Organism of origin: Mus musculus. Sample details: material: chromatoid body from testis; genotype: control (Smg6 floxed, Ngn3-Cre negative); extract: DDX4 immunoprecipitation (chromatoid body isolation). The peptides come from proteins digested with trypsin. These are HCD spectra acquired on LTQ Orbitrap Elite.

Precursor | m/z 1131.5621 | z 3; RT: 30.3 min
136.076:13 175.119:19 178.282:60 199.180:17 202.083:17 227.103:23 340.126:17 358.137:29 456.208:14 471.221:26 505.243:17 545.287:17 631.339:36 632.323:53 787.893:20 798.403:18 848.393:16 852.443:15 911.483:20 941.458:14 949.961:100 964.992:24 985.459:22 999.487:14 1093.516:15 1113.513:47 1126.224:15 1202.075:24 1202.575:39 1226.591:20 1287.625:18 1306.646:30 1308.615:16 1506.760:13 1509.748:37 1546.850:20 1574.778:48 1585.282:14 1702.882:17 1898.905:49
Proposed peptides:
#1 NSSSIIAFAVGGQYVPGNGFSLIGAHTDSPC[+57.0215]LR [highly likely, 90%]
Mods: carbamidomethylation on C31
Explained intensity: 54%
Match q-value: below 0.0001
Measured neutral mass: 3391.664 Da
Annotation: 175.119 (y1 +R), 545.287 (y4 +PC[+57.0215]L), 632.323 (y5 +S), 848.393 (y7 +TD), 985.459 (y8 +H), 1113.513 (y10 +GA), 1226.591 (y11 +I), 1898.905 (y18), 949.961 (y18++), 999.487 (y19++ +V), 1202.075 (y23++), 202.083 (b2 +NS), 941.458 (y18-NH3++), 358.137 (b4-H2O), 471.221 (b5-H2O), 1574.778 (b16-NH3), 136.076 (imm(Y)), 1202.575 (y23++ isotope)